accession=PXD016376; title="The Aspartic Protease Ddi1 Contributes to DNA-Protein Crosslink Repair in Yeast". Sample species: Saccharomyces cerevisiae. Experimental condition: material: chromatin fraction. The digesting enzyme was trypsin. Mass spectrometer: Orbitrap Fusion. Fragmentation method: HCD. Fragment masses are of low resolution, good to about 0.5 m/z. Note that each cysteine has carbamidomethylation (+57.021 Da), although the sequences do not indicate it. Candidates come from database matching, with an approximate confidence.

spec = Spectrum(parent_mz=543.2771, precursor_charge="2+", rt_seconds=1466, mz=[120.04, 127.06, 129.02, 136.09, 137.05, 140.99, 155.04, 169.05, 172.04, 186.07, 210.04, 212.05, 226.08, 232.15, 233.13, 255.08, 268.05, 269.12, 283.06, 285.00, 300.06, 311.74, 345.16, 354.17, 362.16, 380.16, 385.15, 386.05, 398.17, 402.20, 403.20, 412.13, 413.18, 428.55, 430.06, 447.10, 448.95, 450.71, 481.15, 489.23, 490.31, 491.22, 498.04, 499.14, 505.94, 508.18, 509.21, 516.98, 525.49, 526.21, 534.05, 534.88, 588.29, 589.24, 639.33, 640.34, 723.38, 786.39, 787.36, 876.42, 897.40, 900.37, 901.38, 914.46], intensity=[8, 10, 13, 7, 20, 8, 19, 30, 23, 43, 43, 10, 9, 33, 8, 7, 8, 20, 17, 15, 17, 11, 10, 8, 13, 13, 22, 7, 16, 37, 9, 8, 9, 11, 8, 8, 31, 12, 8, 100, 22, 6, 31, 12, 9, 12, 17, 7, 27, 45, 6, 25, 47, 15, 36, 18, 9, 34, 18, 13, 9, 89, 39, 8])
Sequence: GNQFLQENK[Label:13C(6)15N(2)]
Posterior probability: 0.99
Modified residues: a heavy SILAC label on K9; Molecular formula: C40[13C]6H72N12[15N]2O16; Theoretical neutral mass: 1084.5393 Da; Mass error: +0.3 ppm; Explained intensity: 29%; Bonds covered: 6 of 8; Observed mass: 1084.540 Da
Marked peaks: 526.21 = y(4); 639.33 = y(5); 786.39 = y(6); 172.04 = b(2); 269.12 = y(2); 137.05 = y(1)-H2O; 155.04 = y(1) or b(2)-NH3; 787.36 = y(6) iso1; 640.34 = y(5) iso1; 300.06 = b(3); 509.21 = y(4)-NH3; 283.06 = b(3)-NH3; 398.17 = y(3); 380.16 = y(3)-H2O; 508.18 = y(4)-H2O; 897.40 = y(7)-NH3; 447.10 = b(4); 120.04 = F immonium; 430.06 = b(4)-NH3; 914.46 = y(7)